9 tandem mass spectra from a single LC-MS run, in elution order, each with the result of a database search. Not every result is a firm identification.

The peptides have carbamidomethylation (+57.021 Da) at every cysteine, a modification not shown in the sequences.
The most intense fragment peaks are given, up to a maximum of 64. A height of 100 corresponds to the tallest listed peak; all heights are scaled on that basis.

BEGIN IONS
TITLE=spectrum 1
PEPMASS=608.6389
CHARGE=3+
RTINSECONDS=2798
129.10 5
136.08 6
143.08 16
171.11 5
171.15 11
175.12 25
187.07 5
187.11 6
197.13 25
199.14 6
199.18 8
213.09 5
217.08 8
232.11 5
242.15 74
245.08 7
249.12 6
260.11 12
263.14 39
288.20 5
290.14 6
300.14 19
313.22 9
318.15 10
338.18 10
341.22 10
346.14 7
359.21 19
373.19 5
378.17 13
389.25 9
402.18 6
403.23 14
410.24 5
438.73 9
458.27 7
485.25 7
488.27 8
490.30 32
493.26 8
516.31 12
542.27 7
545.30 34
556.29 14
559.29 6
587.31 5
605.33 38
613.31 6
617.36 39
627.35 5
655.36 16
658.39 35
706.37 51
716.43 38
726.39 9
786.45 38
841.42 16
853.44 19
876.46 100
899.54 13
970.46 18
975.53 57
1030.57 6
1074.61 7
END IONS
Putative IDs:
#1 ISHFAVADEFTDTTLR at M+1, probability 0.99
Elemental formula: C81H123N21O27 | Order taken from the database: I1-H3
Interpreted peaks: y1 175.12 | int AVA 242.15 | y2 288.20 | b3 338.18 | int EFT 378.17 | y3 389.25 | b4 485.25 | y4 490.30 | b5 556.29 | y5-H2O 587.31 | y5 605.33 | b6 655.36 | y6 706.37 | b7 726.39 | b8 841.42 | y7 853.44 | b9 970.46

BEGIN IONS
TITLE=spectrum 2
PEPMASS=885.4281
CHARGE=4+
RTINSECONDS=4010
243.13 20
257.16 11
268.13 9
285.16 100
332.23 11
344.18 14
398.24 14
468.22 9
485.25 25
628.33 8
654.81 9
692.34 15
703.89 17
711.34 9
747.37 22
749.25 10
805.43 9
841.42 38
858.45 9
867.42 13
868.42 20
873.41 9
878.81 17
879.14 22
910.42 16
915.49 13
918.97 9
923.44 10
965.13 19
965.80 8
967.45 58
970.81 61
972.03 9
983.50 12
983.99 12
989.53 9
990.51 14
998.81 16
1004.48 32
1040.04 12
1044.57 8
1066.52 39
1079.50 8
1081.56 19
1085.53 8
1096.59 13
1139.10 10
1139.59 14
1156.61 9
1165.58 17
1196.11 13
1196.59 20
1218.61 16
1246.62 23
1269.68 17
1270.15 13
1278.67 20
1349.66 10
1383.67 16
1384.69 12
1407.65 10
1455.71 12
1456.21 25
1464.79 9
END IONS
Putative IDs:
#1 NGILETPDCFNDGYLLNHSVLVVGYGNEDGKK at M+1, probability 0.50
#2 NGILETPDCFN[Deamidated]DGYLLNHSVLVVGYGNEDGKK, probability 0.30
#3 NGILETPDCFNDGYLLN[Deamidated]HSVLVVGYGNEDGKK, probability 0.05
#4 something unlisted, probability 0.15
Interpreted peaks (top candidate): int LE 243.13 | a3 257.16 | b3-NH3 268.13 | b3 285.16 | y3 332.23 | int LET 344.18 | b4 398.24 | b6 628.33 | y7 747.37 | y16 2+ 858.45 | y8 910.42 | y9 967.45 | y26 3+ 970.81 | y27 3+ 1004.48 | y10 1066.52 | y20 2+ 1081.56 | y11 1165.58 | y22 2+ 1196.11 | y12 1278.67 | y24 2+ 1349.66 | y26 2+ 1455.71 | y26 2+ isotope 1456.21 | y14 1464.79

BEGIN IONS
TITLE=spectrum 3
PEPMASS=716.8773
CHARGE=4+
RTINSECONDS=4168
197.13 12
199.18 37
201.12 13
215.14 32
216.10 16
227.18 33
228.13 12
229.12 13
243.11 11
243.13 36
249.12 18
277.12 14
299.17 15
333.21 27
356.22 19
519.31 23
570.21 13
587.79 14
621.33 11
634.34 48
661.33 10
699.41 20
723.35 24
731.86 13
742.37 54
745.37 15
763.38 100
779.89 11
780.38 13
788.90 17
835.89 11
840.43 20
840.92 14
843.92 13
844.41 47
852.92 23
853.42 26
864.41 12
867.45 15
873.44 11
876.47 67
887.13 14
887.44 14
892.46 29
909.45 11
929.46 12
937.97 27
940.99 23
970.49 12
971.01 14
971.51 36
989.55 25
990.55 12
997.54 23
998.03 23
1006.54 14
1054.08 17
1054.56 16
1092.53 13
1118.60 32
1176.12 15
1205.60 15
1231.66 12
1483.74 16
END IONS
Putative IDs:
#1 AVQNTNEIIFHLHDIEILEDSVSVK at M+1, probability 0.99
Elemental formula: C127H203N33O42 | Order taken from the database: A1-Q3, N4-E7, H11-D14, S21-V22, S23-K25
Interpreted peaks: b3 299.17 | y3 333.21 | int EII 356.22 | y5 519.31 | y6 634.34 | y7-H2O 745.37 | y7 763.38 | y15 2+ 867.45 | b15 2+ 873.44 | y8 876.47 | b16-NH3 2+ 929.46 | b16 2+ 937.97 | y16 2+ 940.99 | y9 989.55 | y17 2+ 997.54 | y18 2+ 1054.08 | y10 1118.60 | y11 1231.66

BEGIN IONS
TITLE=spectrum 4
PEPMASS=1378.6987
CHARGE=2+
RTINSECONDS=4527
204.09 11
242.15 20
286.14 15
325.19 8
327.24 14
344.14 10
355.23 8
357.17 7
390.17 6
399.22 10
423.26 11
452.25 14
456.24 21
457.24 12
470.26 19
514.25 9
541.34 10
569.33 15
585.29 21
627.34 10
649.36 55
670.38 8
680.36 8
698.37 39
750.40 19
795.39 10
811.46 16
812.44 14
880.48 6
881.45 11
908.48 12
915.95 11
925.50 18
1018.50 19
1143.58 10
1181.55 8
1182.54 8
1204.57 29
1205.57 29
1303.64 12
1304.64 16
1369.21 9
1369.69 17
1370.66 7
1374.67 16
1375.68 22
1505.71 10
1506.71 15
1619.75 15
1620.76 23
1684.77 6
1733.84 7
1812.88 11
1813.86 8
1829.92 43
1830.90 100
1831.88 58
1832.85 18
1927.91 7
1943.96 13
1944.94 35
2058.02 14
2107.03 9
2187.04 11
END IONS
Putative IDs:
#1 ALGIDVELNPIN[Deamidated]MAVGEHMTPEYLK at M+1, probability 0.90
Elemental formula: C122H195N29O39S2 | Order taken from the database: A1-G3, G16-E17, P21-E22, Y23-K25
Interpreted peaks: b3 242.15 | int GID 286.14 | int LNP 325.19 | a4 327.24 | int DVE 344.14 | b4 355.23 | int PEY 390.17 | int LGID 399.22 | y3 423.26 | b5-H2O 452.25 | int VELN 456.24 | b5 470.26 | a6 541.34 | b6 569.33 | y5 649.36 | a7 670.38 | b7-H2O 680.36 | b7 698.37 | y6 750.40 | b8 811.46 | y7 881.45 | b9-NH3 908.48 | y16 2+ 915.95 | b9 925.50 | y8 1018.50 | y20 2+ 1143.58 | y10 1204.57 | y10 isotope 1205.57 | y11 1303.64 | y11 isotope 1304.64 | prec-H2O 2+ 1369.21 | prec-NH3 2+ 1369.69 | y12 1374.67 | y12 isotope 1375.68 | y13 1505.71 | y13 isotope 1506.71 | y14 1620.76 | y15 1733.84 | y16-H2O 1812.88 | y16-NH3 1813.86 | y16 1830.90 | y17-NH3 1927.91 | y17 1944.94 | y18 2058.02 | b20 2107.03 | y19 2187.04

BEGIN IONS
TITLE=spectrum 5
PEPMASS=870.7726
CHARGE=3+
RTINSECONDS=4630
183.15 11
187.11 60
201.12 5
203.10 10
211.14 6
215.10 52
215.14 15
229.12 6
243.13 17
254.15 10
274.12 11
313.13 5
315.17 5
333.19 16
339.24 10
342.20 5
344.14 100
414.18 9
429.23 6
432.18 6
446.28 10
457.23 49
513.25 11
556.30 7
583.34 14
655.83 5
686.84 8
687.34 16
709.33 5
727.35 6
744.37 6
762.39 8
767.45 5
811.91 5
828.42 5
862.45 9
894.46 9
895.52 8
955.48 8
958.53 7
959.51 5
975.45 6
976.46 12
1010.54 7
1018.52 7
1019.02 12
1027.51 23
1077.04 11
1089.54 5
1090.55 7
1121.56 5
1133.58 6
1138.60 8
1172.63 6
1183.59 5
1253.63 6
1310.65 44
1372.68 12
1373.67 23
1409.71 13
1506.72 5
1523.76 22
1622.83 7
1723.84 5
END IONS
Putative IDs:
#1 DVELVGSWTVNVGDQDQALHLWK at M+1, probability 0.99
Elemental formula: C117H177N31O37 | Order taken from the database: D1-V2, G6-S7, A18-L19, W22-K23
Interpreted peaks: a2 187.11 | int TV 201.12 | b2 215.10 | int EL-CO 215.14 | int VE 229.12 | int EL 243.13 | int TVN 315.17 | y2 333.19 | int VEL 342.20 | b3 344.14 | a4 429.23 | int GSWT 432.18 | y3 446.28 | b4 457.23 | b5 556.30 | y4 583.34 | y11 2+ 655.83 | y13 2+ 762.39 | y6 767.45 | y14 2+ 811.91 | y15 2+ 862.45 | y7 895.52 | y16 2+ 955.48 | y8 1010.54 | y18-H2O 2+ 1018.52 | y18-H2O 2+ isotope 1019.02 | y18 2+ 1027.51 | y19 2+ 1077.04 | y9-NH3 1121.56 | y20 2+ 1133.58 | y9 1138.60 | y10 1253.63 | y11 1310.65 | y12 1409.71 | y13-NH3 1506.72 | y13 1523.76 | y14 1622.83

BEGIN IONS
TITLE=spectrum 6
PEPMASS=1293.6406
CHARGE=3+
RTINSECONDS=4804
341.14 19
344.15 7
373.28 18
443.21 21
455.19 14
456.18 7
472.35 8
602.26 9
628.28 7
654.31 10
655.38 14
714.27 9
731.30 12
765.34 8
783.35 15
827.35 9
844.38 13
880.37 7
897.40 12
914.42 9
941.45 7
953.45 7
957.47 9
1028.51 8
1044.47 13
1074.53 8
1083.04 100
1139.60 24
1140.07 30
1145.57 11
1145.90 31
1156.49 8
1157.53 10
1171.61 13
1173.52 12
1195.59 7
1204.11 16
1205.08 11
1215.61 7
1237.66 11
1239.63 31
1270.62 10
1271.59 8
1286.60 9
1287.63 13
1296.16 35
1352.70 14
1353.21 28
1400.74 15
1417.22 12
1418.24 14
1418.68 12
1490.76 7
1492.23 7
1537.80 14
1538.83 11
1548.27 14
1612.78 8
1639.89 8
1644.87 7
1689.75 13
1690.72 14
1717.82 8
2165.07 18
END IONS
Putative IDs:
#1 VDLDPNENFEILAEIPCEQLHYNQTGTTYVILK at M+2, probability 0.99
Elemental formula: C173H266N42O57S | Order taken from the database: V1-D4, P5-N6, P16-L20, N23-Y29, I31-K33
Interpreted peaks: int PNE 341.14 | int DLD 344.15 | y3 373.28 | b4 443.21 | int PNEN 455.19 | int DPNE 456.18 | y4 472.35 | int PNENF 602.26 | int PCEQL 628.28 | b6 654.31 | int PNENFE 731.30 | b7-H2O 765.34 | b7 783.35 | b8-NH3 880.37 | b8 897.40 | b9 1044.47 | y18-NH3 2+ 1074.53 | y18 2+ 1083.04 | y19 2+ 1139.60 | b10-NH3 1156.49 | b10 1173.52 | y20-NH3 2+ 1195.59 | y20 2+ 1204.11 | y11 1237.66 | y21 2+ 1239.63 | b11 1286.60 | y22-NH3 2+ 1287.63 | y22 2+ 1296.16 | y23 2+ 1352.70 | y23 2+ isotope 1353.21 | y12 1400.74 | y24 2+ 1417.22 | y25 2+ 1490.76 | y13 1537.80 | y29 2+ 1717.82 | y18 2165.07

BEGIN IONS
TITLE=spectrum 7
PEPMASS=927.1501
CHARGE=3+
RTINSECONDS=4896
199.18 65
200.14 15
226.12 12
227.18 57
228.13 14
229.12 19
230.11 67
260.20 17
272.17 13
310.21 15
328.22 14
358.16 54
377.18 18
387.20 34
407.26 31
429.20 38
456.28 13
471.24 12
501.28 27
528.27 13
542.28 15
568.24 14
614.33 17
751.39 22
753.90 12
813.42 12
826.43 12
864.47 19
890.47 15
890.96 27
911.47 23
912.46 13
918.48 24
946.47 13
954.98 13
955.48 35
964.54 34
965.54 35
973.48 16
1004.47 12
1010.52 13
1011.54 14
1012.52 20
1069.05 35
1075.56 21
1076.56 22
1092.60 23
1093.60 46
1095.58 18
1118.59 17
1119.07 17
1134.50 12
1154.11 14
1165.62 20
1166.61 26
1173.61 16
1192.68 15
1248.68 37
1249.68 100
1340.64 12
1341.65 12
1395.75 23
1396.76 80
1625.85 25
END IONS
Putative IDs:
#1 IDELAVN[Deamidated]IEGAGTNTIAMVLHNLPDR at M+2, probability 0.85
#2 something unlisted, probability 0.15
Elemental formula: C119H197N33O41S | Order taken from the database: I1-D2, G10-A11, G12-I16, A17-V19, N22-L23, P24-R26
Interpreted peaks: b2 229.12 | int AGT 230.11 | b3 358.16 | y3 387.20 | int DELA 429.20 | b4 471.24 | b5 542.28 | y5 614.33 | y6 751.39 | y15 2+ 826.43 | y7 864.47 | y17 2+ 890.47 | y17 2+ isotope 890.96 | y18-NH3 2+ 946.47 | y18 2+ 954.98 | y18 2+ isotope 955.48 | y19 2+ 1011.54 | y20 2+ 1069.05 | y9-H2O 1076.56 | y21 2+ 1118.59 | y22 2+ 1154.11 | y10 1165.62 | y10 isotope 1166.61

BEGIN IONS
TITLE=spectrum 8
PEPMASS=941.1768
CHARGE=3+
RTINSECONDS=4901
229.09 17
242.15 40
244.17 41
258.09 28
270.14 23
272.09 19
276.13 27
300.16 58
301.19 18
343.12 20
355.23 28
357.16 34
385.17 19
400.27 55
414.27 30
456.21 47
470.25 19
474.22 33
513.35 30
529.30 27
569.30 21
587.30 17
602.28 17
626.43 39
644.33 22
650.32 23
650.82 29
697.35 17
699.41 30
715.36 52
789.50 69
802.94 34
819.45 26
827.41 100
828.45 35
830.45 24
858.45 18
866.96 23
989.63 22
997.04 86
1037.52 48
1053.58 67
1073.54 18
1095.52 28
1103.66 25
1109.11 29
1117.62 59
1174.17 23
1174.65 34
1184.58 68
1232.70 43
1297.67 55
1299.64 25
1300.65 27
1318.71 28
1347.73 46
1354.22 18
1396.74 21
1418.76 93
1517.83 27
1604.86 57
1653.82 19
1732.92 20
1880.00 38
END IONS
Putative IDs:
#1 IADSSLQIIFQSVADENSIYLLRPK at M+1, probability 0.99
Elemental formula: C127H206N32O40 | Order taken from the database: N17-I19, P24-K25
Interpreted peaks: int LQ 242.15 | y2 244.17 | int FQ 276.13 | b3 300.16 | int LQI 355.23 | y3 400.27 | b5-H2O 456.21 | b5 474.22 | y4 513.35 | b6-H2O 569.30 | b6 587.30 | y5 626.43 | b7-H2O 697.35 | b7 715.36 | y6 789.50 | y14 2+ 802.94 | b8 828.45 | y15-NH3 2+ 858.45 | y15 2+ 866.96 | y17 2+ 997.04 | y18 2+ 1053.58 | y9 1103.66 | y19-NH3 2+ 1109.11 | y19 2+ 1117.62 | y10 1232.70 | y23 2+ 1318.71 | y11 1347.73 | y24 2+ 1354.22 | y12 1418.76 | y13 1517.83 | y14 1604.86 | y15 1732.92 | y16 1880.00

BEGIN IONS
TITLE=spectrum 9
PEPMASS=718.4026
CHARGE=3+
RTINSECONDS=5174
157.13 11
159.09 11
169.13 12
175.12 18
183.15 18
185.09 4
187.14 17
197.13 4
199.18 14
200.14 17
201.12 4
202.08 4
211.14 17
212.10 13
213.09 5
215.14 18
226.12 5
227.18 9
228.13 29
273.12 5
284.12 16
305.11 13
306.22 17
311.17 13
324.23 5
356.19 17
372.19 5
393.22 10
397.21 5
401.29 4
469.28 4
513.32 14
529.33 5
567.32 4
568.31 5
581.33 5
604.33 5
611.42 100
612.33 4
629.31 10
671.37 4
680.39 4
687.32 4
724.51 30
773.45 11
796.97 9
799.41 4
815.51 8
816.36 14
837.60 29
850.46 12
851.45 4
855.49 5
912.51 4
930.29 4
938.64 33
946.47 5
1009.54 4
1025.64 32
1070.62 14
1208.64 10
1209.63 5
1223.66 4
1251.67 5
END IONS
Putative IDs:
#1 VQQLCWDGNLTLIPLILR at M+1, probability 0.95
Elemental formula: C98H162N26O26S | Order taken from the database: V1-Q2, W6-L10, P14-L15
Interpreted peaks: immonium W 159.09 | y1 175.12 | int IP-CO 183.15 | int LT-CO 187.14 | int LT-H2O 197.13 | int LI-CO 199.18 | a2 200.14 | int IP 211.14 | int LT 215.14 | int LI 227.18 | b2 228.13 | y5 2+ 306.22 | int LIP 324.23 | b3 356.19 | y3 401.29 | b4 469.28 | y5 611.42 | b5 629.31 | y6 724.51 | y7 837.60 | y8 938.64

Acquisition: The sample is from Psylliodes chrysocephalus. Experimental condition: material: whole body, adult females (pool of 4). Cleavage enzyme: trypsin. Instrument: Q Exactive; fragmentation: HCD.